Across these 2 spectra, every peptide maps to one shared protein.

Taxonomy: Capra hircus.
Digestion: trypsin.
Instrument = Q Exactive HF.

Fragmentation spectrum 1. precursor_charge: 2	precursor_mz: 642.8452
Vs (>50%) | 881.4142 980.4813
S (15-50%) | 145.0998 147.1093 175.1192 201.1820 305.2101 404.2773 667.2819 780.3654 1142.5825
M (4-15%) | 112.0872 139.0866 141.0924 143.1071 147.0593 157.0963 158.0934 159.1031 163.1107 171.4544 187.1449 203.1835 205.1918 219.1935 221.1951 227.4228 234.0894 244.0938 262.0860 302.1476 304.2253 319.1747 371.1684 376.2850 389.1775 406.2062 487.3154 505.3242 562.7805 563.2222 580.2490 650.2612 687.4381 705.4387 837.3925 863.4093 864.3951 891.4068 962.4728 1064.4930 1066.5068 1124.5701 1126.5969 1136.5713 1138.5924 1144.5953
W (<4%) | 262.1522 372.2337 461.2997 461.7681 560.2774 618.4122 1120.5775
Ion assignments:
- 175.1192: y1 +R
- 262.1522: y2 +S
- 319.1747: y3 +G
- 406.2062: y4 +S
- 580.2490: y5 +C[Propionamide]
- 667.2819: y6 +S
- 780.3654: y7 +I
- 881.4142: y8 +T
- 404.2773: b1 +[iTRAQ8plex]-V
- 505.3242: b2 +T
- 618.4122: b3 +I
- 705.4387: b4 +S
- 158.0934: y1-NH3
- 302.1476: y3-NH3
- 389.1775: y4-NH3
- 563.2222: y5-NH3
- 650.2612: y6-NH3
- 863.4093: y8-H2O
- 864.3951: y8-NH3
- 487.3154: b2-H2O
- 687.4381: b4-H2O
- 376.2850: a1
- 112.0872: imm R-NH3
- 305.2101: whole tag
Putative peptide: [iTRAQ8plex]-VTISC[Propionamide]SGSR
P(correct): 90%

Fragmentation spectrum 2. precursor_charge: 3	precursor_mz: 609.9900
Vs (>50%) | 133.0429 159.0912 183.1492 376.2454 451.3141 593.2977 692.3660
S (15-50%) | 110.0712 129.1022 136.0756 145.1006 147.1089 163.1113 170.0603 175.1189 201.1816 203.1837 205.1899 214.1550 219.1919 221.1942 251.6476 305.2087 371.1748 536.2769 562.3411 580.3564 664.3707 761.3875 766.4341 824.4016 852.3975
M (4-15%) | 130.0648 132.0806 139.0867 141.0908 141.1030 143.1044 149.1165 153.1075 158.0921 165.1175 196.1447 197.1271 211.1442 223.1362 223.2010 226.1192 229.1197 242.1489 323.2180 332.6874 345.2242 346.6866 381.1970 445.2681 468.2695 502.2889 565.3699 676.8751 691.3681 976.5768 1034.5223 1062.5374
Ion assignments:
- 451.3141: y1 +K[iTRAQ8plex]
- 580.3564: y2 +E
- 766.4341: y3 +W
- 976.5768: y5 +PL
- 376.2454: b1 +[iTRAQ8plex]-A
- 536.2769: b2 +C[Carbamidomethyl]
- 593.2977: b3 +G
- 692.3660: b4 +V
- 852.3975: b5 +C[Carbamidomethyl]
- 1062.5374: b7 +PL
- 562.3411: y2-H2O
- 664.3707: a4
- 824.4016: a5
- 371.1748: int(C[Carbamidomethyl]PL)
- 133.0429: imm C(cam)
- 159.0912: imm W
- 305.2087: whole tag
Putative peptide: [iTRAQ8plex]-AC[Carbamidomethyl]GVC[Carbamidomethyl]PLWEK[iTRAQ8plex]
P(correct): 99%

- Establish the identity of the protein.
  Complement component C7 (C7, A0A452EW20).

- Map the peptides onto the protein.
  VTISCSGSR (655-663), ACGVCPLWEK (772-781).

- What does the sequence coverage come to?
  Coverage 2% (19/843 residues).